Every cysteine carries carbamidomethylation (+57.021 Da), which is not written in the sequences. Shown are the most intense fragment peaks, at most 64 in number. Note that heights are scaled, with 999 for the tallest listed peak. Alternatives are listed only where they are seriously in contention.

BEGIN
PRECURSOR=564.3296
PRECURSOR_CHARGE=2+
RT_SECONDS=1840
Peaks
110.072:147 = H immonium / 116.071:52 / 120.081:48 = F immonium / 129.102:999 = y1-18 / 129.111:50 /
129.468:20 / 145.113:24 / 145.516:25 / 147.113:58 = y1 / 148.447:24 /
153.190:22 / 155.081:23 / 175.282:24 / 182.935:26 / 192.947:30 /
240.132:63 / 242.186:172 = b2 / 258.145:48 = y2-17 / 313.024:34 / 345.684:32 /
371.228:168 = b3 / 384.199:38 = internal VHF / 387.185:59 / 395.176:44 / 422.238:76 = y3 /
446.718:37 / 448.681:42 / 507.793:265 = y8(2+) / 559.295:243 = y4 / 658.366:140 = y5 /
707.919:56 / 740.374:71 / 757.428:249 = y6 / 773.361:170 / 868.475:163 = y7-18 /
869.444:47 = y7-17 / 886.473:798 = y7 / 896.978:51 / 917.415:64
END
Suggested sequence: LKEVVHFQK 0.99
Molecular formula: C53H86N14O13; Calculated mass: 1126.6499 Da; Precursor error: -4.6 ppm; Protein: THAP domain-containing protein 1 (THAP1, Q9NVV9); Location: 180-188; Organism: Homo sapiens; Measured neutral mass: 1126.645 Da; Residues the ladder does not order: F7-Q8

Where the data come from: The sample was obtained from Homo sapiens. Digestion enzyme: trypsin. Fragmentation technique: HCD.